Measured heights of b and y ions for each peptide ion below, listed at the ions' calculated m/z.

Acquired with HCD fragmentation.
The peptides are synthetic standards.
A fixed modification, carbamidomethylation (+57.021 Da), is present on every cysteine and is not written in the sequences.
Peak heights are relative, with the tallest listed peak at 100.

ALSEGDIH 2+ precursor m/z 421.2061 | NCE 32
156.077 100 y1
185.128 21 b2
269.161 41 y2
272.160 2 b3
384.188 4 y3
441.209 23 y4
570.252 10 y5
657.284 53 y6
770.368 1 y7

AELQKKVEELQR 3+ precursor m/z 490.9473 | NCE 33
175.119 18 y1
201.087 83 b2
303.178 14 y2
314.171 7 b3
387.211 2 y6++
399.248 6 b7++
416.262 28 y3
442.230 2 b4
451.259 18 y7++
463.769 2 b8++
515.306 51 y8++
528.290 2 b9++
545.304 43 y4
570.325 40 b5
579.336 21 y9++
584.832 5 b10++
635.878 100 y10++
674.347 57 y5
698.420 4 b6
700.399 25 y11++
773.415 44 y6
797.488 1 b7
901.510 32 y7
1029.605 14 y8

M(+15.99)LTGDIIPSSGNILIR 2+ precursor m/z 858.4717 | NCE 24
175.119 2 y1
261.127 10 b2
362.174 5 b3
401.287 2 y3
534.223 9 b5
647.307 19 b6
685.436 2 y6
760.391 21 b7
772.468 1 y7
859.500 2 y8
956.552 100 y9
1069.636 22 y10
1182.720 6 y11
1297.747 3 y12
1354.769 8 y13
1455.817 7 y14

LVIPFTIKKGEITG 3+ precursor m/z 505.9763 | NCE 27
177.087 4 y2
213.160 31 b2
326.244 2 b3
473.782 1 y9++
547.316 4 y10++
595.843 89 y11++
604.330 1 y6
652.385 100 y12++
701.919 13 y13++
732.425 2 y7
845.509 1 y8
946.557 3 y9
1093.625 2 y10
1190.678 2 y11

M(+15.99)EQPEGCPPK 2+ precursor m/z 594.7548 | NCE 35
147.113 3 y1
244.166 14 y2
277.085 24 b2
341.218 89 y3
392.687 9 y7++
405.144 35 b3
501.249 3 y4
558.270 15 y5
687.313 7 y6
784.366 100 y7
848.291 2 b7
912.424 6 y8
1041.467 3 y9

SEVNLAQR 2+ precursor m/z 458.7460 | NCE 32
175.119 16 y1
217.082 98 b2
303.178 12 y2
316.150 7 b3
350.709 3 y6++
374.215 47 y3
430.193 3 b4
487.299 34 y4
543.277 2 b5
601.342 100 y5
700.410 87 y6
829.453 2 y7

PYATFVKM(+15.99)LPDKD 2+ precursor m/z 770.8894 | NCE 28
261.123 100 b2
262.140 46 y2
332.160 94 b3
377.167 10 y3
433.208 39 b4
474.219 97 y4
554.789 7 y9++
580.277 29 b5
587.304 26 y5
605.313 17 y10++
640.323 10 b11++
640.831 89 y11++
679.345 33 b6
704.371 91 b12++
722.363 63 y12++
734.339 27 y6
807.440 23 b7
862.434 58 y7
954.475 15 b8
961.502 46 y8
1067.559 62 b9
1108.571 44 y9
1209.618 46 y10
1279.639 16 b11
1280.656 63 y11
1443.719 6 y12

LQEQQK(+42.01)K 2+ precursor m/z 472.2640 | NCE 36
147.113 42 y1
242.150 16 b2
317.218 100 y2
445.277 3 y3
573.336 8 y4
702.378 22 y5
830.437 8 y6

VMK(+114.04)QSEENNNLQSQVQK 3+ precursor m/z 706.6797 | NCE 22
147.113 16 y1
231.116 13 b2
275.171 16 y2
359.198 5 y6++
374.240 12 y3
415.740 5 y7++
472.762 3 y8++
473.254 13 b3
473.719 2 b7++
502.298 8 y4
529.783 4 y9++
530.740 4 b8++
586.805 7 y10++
587.761 11 b9++
589.330 49 y5
601.313 8 b4
644.783 29 b10++
651.326 5 y11++
688.345 5 b5
701.325 100 b11++
715.847 2 y12++
717.389 71 y6
759.363 5 y13++
765.354 11 b12++
808.870 4 b13++
817.387 9 b6
823.392 6 y14++
830.473 27 y7
872.900 5 b14++
922.434 8 b15++
944.461 48 y15++
946.430 7 b7
986.463 7 b16++
1009.982 8 y16++
1060.473 5 b8
1172.602 3 y10
1174.516 3 b9
1288.559 3 b10
1401.643 2 b11